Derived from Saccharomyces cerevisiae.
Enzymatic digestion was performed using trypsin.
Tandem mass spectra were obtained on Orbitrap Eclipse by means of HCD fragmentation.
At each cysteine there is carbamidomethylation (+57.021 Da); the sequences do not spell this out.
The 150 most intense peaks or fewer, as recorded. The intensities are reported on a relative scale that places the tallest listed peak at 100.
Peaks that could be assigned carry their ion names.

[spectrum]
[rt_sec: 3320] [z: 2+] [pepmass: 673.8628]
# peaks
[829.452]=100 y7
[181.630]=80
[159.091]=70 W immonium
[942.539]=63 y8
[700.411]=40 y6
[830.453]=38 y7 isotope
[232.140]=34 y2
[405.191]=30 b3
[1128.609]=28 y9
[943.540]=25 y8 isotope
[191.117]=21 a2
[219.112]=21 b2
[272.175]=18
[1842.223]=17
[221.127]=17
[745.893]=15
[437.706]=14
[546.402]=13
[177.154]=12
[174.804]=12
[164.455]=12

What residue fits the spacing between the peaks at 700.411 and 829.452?
Difference 129.041, in line with glutamate (E) (residue mass 129.043).

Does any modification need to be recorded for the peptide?
No modifications to list.

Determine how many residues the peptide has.
It contains 11 residues.

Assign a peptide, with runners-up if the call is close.
FAWLEQQLVGR - firm

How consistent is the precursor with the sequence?
We calculate m/z 673.8644, so the error is -2.4 ppm.

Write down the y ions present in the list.
y2, y6, y7, y8 and y9.